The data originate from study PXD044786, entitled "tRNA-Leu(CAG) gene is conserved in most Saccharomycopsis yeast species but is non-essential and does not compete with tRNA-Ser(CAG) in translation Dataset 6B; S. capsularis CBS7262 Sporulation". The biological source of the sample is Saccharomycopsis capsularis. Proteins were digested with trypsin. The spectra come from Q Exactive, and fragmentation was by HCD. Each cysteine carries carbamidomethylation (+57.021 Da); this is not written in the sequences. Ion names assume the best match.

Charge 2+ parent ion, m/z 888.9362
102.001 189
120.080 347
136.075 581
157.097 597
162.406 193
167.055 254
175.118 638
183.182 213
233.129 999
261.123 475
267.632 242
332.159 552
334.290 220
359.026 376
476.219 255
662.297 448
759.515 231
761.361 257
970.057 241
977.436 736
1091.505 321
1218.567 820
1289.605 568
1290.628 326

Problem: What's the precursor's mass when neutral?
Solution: (m/z − 1.00728) × 2 = 1775.858 Da.

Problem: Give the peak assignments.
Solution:
  175.118 y1
  476.219 y3
  662.297 y4
  761.361 y5
  977.436 y7
  1218.567 y10
  1289.605 y11
  157.097 b2
  332.159 APY internal
  136.075 immonium Y

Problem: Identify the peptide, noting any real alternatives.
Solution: GVAPYAGAISEVWWDR [99%]

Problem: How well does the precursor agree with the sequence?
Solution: From the calculated m/z, 888.9388, an error of -3.0 ppm follows.

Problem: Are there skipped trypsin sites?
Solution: No.

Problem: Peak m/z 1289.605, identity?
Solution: What appears at m/z 1289.605 is y11, namely the last 11 residues (AGAISEVWWDR), charge 1+.

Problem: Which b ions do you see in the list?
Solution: b2.